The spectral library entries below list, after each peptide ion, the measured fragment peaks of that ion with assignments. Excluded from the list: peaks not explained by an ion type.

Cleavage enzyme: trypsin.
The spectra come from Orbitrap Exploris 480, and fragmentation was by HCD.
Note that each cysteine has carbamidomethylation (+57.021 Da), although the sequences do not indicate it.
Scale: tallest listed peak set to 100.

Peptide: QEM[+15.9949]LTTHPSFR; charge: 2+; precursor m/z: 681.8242
101.071:5% (a1);
110.071:7% (immonium H);
120.081:2% (immonium F);
175.119:7% (y1);
230.113:7% (a2);
240.098:4% (b2-H2O);
241.080:2% (b2-NH3);
258.108:8% (b2);
341.145:3% (b3-CH4SO);
387.132:3% (b3-H2O);
388.117:18% (b3-NH3);
405.144:5% (b3);
409.215:3% (y3);
423.218:3% (y7²⁺);
489.245:3% (y4-NH3);
506.272:52% (y4);
521.280:3% (y9-CH4SO²⁺);
553.277:9% (y9²⁺);
602.245:3% (b5-NH3);
608.789:3% (y10-H2O²⁺);
643.330:19% (y5);
649.829:52% (p-CH4SO²⁺);
672.824:73% (p-H2O²⁺);
673.321:100% (p-NH3²⁺);
744.378:23% (y6);
829.386:2% (a7);
839.371:3% (b7-H2O);
840.356:4% (b7-NH3);
845.425:28% (y7);
857.385:3% (b7);
958.509:15% (y8);
1041.543:9% (y9-CH4SO);
1105.542:9% (y9);
1234.600:2% (y10)
Conf.: high

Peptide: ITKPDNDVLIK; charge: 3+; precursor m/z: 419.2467
129.102:100% (y1-H2O);
130.086:11% (y1-NH3);
147.112:20% (y1);
187.143:5% (y3²⁺);
215.138:2% (b2);
242.185:2% (y2-H2O);
260.196:9% (y2);
327.129:1% (internal PDN);
373.280:5% (y3);
392.696:2% (b7²⁺);
442.155:6% (internal PDND);
442.230:2% (b8²⁺);
457.254:13% (y8²⁺);
472.349:5% (y4);
512.790:2% (y9-NH3²⁺);
521.298:9% (y9²⁺);
541.224:5% (internal PDNDV);
563.302:1% (y10-NH3²⁺);
571.823:9% (y10²⁺);
587.369:2% (y5);
654.306:7% (internal PDNDVL);
701.417:3% (y6);
784.388:4% (b7);
816.439:4% (y7);
883.453:3% (b8);
895.488:2% (y8-H2O);
896.481:3% (y8-NH3);
913.497:60% (y8);
996.524:2% (b9)
Conf.: high

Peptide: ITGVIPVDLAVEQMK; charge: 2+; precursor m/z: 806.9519
129.102:8% (y1-H2O);
130.086:1% (y1-NH3);
147.113:3% (y1);
157.097:1% (internal GV);
159.077:1% (internal TG);
183.150:1% (internal IP-CO);
185.129:1% (internal LA);
185.165:2% (internal VI-CO);
187.144:7% (a2);
197.128:3% (b2-H2O);
211.143:2% (internal IP);
213.159:4% (internal VI);
215.139:13% (b2);
254.150:14% (b3-H2O);
258.144:22% (internal TGV);
270.180:3% (internal GVI);
272.160:11% (b3);
278.154:1% (y2);
300.155:1% (internal DLA);
312.155:4% (internal PVD);
343.234:35% (a4);
353.219:3% (b4-H2O);
367.233:2% (internal GVIP);
371.229:56% (b4);
406.212:2% (y3);
425.238:2% (internal IPVD);
456.318:9% (a5);
466.301:3% (b5-H2O);
484.313:9% (b5);
496.276:5% (internal PVDLA);
535.253:7% (y4);
565.299:10% (y10²⁺);
621.840:4% (y11²⁺);
634.323:5% (y5);
705.359:5% (y6);
818.442:6% (y7);
933.468:8% (y8);
1032.538:4% (y9);
1111.571:1% (y10-H2O);
1112.570:2% (y10-NH3);
1129.591:100% (y10);
1242.676:17% (y11);
1398.764:6% (y13)
Conf.: high

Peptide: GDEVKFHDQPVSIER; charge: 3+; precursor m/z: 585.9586
101.071:15% (immonium Q);
102.055:19% (immonium E);
110.071:8% (immonium H);
120.080:4% (immonium F);
145.061:11% (a2);
169.133:11% (internal PV-CO);
173.055:27% (b2);
173.128:4% (internal SI-CO);
175.119:28% (y1);
183.113:7% (internal SI-H2O);
197.128:4% (internal PV);
201.123:5% (internal SI);
285.134:4% (internal FH);
302.098:27% (b3);
304.163:4% (y2);
350.702:25% (y6²⁺);
373.170:4% (a4);
400.219:4% (y3-NH3);
401.166:6% (b4);
405.726:8% (y7-H2O²⁺);
407.197:5% (b7²⁺);
417.246:5% (y3);
464.711:24% (b8²⁺);
486.261:4% (y4-H2O);
487.255:4% (y4-NH3);
504.277:47% (y4);
519.734:3% (b9-H2O²⁺);
528.740:26% (b9²⁺);
540.774:11% (y9²⁺);
566.952:5% (y14³⁺);
577.266:7% (b10²⁺);
579.961:4% (p-H2O³⁺);
580.286:12% (p-NH3³⁺);
603.345:19% (y5);
614.309:12% (y10²⁺);
658.315:3% (b6-H2O);
669.843:4% (y11-NH3²⁺);
676.328:5% (b6);
678.356:27% (y11²⁺);
700.398:100% (y6);
719.375:3% (y12-NH3²⁺);
727.890:19% (y12²⁺);
783.404:5% (y13-H2O²⁺);
783.905:6% (y13-NH3²⁺);
792.412:10% (y13²⁺);
811.426:13% (y7-NH3);
813.390:6% (b7);
828.456:17% (y7);
928.413:15% (b8);
943.483:15% (y8);
1056.474:11% (b9);
1080.544:5% (y9)
Conf.: high

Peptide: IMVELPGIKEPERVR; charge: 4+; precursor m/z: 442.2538
102.055:2% (immonium E);
104.053:11% (immonium M);
127.086:1% (internal PG-CO);
155.081:3% (internal PG);
175.119:5% (y1);
201.123:23% (internal VE-CO);
203.121:22% (internal MV-CO);
215.139:5% (internal EL-CO);
217.136:30% (a2);
229.118:39% (internal VE);
231.116:9% (internal MV);
243.134:1% (internal EL);
245.131:9% (b2);
268.164:2% (internal LPG);
328.694:5% (y5²⁺);
360.159:7% (internal MVE);
394.231:34% (y10³⁺);
431.926:8% (y11³⁺);
457.262:4% (y7²⁺);
507.962:7% (y13³⁺);
513.804:2% (y8²⁺);
525.301:1% (internal PGIKE);
542.318:12% (y9²⁺);
551.641:1% (y14³⁺);
582.328:5% (y10-NH3²⁺);
590.843:100% (y10²⁺);
638.872:2% (y11-NH3²⁺);
639.360:4% (y5-NH3);
647.385:25% (y11²⁺);
702.899:4% (y12-H2O²⁺);
703.402:5% (y12-H2O²⁺+i);
711.905:36% (y12²⁺);
761.439:10% (y13²⁺);
913.520:1% (y7)
Conf.: high